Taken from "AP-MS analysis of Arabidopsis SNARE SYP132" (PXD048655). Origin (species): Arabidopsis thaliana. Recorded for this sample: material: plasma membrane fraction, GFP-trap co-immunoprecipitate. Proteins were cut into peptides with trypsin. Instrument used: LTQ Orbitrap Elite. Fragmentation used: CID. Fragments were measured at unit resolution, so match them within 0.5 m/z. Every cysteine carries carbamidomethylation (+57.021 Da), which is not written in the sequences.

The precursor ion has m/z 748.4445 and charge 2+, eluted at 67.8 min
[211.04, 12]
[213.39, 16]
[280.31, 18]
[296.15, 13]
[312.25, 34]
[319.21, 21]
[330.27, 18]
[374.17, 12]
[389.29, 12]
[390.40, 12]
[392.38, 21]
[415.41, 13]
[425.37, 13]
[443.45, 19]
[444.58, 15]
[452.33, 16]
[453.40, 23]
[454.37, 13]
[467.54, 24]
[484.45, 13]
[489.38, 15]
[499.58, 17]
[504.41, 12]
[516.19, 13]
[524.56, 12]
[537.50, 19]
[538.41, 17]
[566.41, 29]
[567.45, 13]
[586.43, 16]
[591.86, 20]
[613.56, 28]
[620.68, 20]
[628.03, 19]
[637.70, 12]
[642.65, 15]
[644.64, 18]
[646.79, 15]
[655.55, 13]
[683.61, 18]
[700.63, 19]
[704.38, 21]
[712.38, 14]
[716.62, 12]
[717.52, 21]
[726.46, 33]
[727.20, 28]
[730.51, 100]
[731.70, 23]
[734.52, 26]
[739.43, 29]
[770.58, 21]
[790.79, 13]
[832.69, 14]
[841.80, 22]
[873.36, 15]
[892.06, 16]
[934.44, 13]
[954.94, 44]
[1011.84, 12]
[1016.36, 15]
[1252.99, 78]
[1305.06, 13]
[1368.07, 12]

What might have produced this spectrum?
{"LTDIVIDINRVPK": "99%"}

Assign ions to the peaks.
1252.99 [b11]; 954.94 [y8]; 312.25 [b3-18]; 726.46 [y6]; 613.56 [y5]; 841.80 [y7]; 770.58 [b7]; 443.45 [b4]; 330.27 [b3]; 499.58 [y4]; 425.37 [b4-18]; 655.55 [b6]; 415.41 [a4]; 524.56 [b5-18]; 637.70 [b6-18]

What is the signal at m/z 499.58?
That's y4 at m/z 499.58, in other words the last 4 residues (RVPK), charge 1+.

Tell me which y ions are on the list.
y4, y5, y6, y7 and y8.